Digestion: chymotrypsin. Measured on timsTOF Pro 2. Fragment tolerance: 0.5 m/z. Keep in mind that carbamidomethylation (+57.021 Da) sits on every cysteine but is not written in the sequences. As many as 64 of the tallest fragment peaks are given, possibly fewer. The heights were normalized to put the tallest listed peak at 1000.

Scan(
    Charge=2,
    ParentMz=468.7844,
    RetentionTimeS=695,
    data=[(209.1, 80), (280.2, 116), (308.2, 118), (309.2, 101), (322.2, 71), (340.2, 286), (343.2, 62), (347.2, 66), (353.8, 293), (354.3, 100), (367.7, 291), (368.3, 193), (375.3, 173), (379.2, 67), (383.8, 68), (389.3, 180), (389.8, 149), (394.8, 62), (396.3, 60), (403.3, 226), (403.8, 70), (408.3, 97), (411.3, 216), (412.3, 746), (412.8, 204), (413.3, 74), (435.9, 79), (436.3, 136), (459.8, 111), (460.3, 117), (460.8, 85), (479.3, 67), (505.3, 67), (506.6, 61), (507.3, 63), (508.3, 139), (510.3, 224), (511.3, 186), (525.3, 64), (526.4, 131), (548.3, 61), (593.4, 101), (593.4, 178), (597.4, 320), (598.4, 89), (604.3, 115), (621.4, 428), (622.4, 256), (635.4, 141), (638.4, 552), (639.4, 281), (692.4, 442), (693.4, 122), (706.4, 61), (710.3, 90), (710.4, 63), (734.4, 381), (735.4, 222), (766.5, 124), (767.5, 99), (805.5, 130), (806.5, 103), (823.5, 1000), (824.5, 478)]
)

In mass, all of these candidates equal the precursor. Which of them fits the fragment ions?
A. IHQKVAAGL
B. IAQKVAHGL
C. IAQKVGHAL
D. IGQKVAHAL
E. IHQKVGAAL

Candidate D: IGQKVAHAL.

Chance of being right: 0.99
Fragment annotation: 322.2 is y3-H2O, 340.2 is y3, 383.8 is y7 2+, 411.3 is y4, 412.3 is y8 2+, 459.8 is precursor-H2O 2+, 508.3 is b5-H2O, 510.3 is y5, 526.4 is b5, 597.4 is b6, 598.4 is b6 isotope, 621.4 is y6-NH3, 638.4 is y6, 639.4 is y6 isotope, 706.4 is a7, 734.4 is b7, 735.4 is b7 isotope, 766.5 is y7, 805.5 is b8, 823.5 is y8, 824.5 is y8 isotope